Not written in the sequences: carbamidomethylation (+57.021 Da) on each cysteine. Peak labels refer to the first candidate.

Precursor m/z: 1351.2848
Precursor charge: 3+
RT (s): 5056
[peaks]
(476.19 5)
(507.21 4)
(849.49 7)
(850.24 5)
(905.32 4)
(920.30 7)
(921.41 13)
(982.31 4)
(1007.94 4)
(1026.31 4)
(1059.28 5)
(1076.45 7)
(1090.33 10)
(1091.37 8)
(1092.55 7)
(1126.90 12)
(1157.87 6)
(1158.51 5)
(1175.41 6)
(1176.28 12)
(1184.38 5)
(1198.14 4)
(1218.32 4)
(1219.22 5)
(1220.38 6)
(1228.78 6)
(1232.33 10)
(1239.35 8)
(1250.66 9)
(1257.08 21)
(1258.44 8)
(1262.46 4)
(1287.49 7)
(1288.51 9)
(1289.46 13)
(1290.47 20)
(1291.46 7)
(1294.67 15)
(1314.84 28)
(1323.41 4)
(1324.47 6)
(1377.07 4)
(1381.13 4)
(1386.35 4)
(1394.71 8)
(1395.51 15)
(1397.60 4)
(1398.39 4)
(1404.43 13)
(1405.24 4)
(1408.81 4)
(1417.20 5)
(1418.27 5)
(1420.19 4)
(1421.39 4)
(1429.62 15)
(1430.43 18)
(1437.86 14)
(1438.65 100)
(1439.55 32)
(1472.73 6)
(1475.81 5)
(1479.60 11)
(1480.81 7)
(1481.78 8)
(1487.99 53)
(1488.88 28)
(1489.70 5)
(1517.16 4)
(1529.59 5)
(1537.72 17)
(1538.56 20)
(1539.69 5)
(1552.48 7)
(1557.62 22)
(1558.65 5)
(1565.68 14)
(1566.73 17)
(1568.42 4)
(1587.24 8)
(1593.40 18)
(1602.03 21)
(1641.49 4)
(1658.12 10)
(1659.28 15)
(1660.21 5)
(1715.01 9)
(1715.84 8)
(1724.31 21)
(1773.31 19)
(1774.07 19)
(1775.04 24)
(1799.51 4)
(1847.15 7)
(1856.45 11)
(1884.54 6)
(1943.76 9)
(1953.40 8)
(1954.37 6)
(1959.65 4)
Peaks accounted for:
  507.21 y_4
  849.49 b_8
  921.41 y_8
  1076.45 b_10
  1126.90 y_22^2+
  1158.51 b_11-NH3
  1262.46 b_12
  1290.47 y_13
  1291.46 y_13 M+1
  1314.84 b_24-H2O^2+ or y_25^2+
  1381.13 b_25^2+
  1394.71 a_13
  1395.51 y_26^2+
  1429.62 y_27-H2O^2+
  1438.65 y_27^2+
  1487.99 y_28^2+
  1537.72 b_14 or y_29^2+
  1565.68 b_30^2+
  1602.03 y_30^2+
  1658.12 b_32^2+
  1659.28 y_31^2+
  1715.01 y_32-H2O^2+ or b_33^2+
  1884.54 y_35^2+
  1943.76 b_37-H2O^2+
Top candidate: GILGYTEDQVVSCDFNSNSHSSTFDAGAGIALN[Deamidated]DNFVK via the M+1 peak [0.50] / GILGYTEDQVVSCDFN[Deamidated]SNSHSSTFDAGAGIALN[Deamidated]DNFVK [0.10] / GILGYTEDQ[Deamidated]VVSCDFNSNSHSSTFDAGAGIALN[Deamidated]DNFVK [0.10] / GILGYTEDQVVSCDFN[Deamidated]SN[Deamidated]SHSSTFDAGAGIALNDNFVK [0.05]
Neutral mass: 4050.833 Da (M+1 peak)

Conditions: The digesting enzyme was trypsin. Fragmentation technique: CID. Fragment masses are of low resolution, good to about 0.5 m/z.